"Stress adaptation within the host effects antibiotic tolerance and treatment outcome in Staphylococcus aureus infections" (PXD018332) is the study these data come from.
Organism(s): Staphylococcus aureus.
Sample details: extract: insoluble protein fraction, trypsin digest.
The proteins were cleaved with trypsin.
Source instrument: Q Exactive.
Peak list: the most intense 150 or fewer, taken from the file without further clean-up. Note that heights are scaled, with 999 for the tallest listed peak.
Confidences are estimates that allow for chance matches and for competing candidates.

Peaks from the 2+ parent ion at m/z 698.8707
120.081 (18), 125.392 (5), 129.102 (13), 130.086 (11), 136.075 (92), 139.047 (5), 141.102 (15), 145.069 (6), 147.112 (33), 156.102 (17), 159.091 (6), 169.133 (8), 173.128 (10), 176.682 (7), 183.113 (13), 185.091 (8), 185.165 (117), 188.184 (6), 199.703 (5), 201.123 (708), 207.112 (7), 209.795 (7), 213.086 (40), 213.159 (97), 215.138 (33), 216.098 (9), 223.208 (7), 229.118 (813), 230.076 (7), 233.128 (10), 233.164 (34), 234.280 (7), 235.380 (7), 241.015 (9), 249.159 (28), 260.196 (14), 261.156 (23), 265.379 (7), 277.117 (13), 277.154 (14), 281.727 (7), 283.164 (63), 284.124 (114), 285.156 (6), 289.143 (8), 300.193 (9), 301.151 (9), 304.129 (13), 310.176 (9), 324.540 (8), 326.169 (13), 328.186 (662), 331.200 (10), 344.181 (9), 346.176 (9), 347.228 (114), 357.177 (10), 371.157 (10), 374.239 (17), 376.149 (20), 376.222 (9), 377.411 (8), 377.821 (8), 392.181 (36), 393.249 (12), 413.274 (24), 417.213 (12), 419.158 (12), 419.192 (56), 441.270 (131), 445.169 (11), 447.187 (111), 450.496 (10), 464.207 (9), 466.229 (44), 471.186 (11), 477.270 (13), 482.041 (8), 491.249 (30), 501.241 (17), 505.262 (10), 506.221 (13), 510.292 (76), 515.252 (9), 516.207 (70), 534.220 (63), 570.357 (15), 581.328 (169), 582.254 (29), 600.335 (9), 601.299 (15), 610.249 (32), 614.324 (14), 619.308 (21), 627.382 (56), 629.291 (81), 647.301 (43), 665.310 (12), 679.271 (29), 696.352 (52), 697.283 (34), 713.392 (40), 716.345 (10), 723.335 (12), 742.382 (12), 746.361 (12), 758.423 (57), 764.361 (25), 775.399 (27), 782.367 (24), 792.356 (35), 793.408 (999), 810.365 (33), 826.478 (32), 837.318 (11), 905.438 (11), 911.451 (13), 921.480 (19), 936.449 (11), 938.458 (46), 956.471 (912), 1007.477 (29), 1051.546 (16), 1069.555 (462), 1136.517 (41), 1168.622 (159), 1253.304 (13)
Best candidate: DIVIYPDAYSIK
How sure: very high
Monoisotopic mass: 1395.7286 Da
Mass error: -1.2 ppm
Explained intensity: 79%
Cleavages seen: 10 of 11
Observed mass: 1395.727 Da
Order not fixed by the main ion series: D1-I2
Labelled peaks: y1 = 147.112, y2 = 260.196, y3 = 347.228, y4 = 510.292, y5 = 581.328, y6 = 696.352, y7 = 793.408, y8 = 956.471, y9 = 1069.555, y10 = 1168.622, b2 = 229.118, b3 = 328.186, b4 = 441.270, y1-H2O = 129.102, y1-NH3 = 130.086, y7-H2O = 775.399, y8-H2O = 938.458, y9-H2O = 1051.546, b3-H2O = 310.176, a2 = 201.123, a3 = 300.193, a4 = 413.274, PD-CO internal = 185.091, IV-CO internal = 185.165, PD internal = 213.086, IV internal = 213.159, IY-CO internal = 249.159, IY internal = 277.154, PDA internal = 284.124, YPD internal = 376.149, VIY internal = 376.222, YPDA internal = 447.187, PDAYS internal = 534.220, PDAYSI internal = 647.301, immonium Y = 136.075